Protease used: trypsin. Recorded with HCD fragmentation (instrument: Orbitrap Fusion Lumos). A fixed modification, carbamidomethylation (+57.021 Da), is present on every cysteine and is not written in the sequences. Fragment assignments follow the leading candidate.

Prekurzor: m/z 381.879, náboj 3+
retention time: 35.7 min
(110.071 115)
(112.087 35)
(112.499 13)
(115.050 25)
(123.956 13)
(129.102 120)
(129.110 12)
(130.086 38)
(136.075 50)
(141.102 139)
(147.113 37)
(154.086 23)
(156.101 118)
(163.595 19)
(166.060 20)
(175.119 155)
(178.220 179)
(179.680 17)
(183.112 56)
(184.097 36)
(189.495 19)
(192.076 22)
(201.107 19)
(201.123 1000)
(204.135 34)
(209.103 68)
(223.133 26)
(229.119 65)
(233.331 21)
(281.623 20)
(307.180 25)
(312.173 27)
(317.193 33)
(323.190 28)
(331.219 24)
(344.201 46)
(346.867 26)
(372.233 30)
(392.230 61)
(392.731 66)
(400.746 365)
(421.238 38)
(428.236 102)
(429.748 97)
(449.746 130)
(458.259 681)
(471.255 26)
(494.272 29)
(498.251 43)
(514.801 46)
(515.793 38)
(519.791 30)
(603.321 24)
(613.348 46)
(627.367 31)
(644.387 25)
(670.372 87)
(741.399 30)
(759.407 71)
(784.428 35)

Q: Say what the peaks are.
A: a2 201.123, y6++ 458.259, y5++ 400.746, y1 175.119, y6-NH3++ 449.746, y3-NH3 428.236, y4-NH3 670.372, b2 229.119, y5-NH3++ 392.230, y7++ 514.801, y4++ 344.201, imm. R-NH3 112.087, y3++ 223.133, internal DLK[GG] 471.255, y2 331.219

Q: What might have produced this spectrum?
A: DIDLK[GG]NRR
Confidence: confident, 99%

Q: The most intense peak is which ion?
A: You are looking at a2 at m/z 201.123, which corresponds to the first 2 residues (DI), charge 1+, minus CO.

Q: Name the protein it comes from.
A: Serine/arginine-rich splicing factor 1 (SRSF1, Q07955), residues 44 to 51.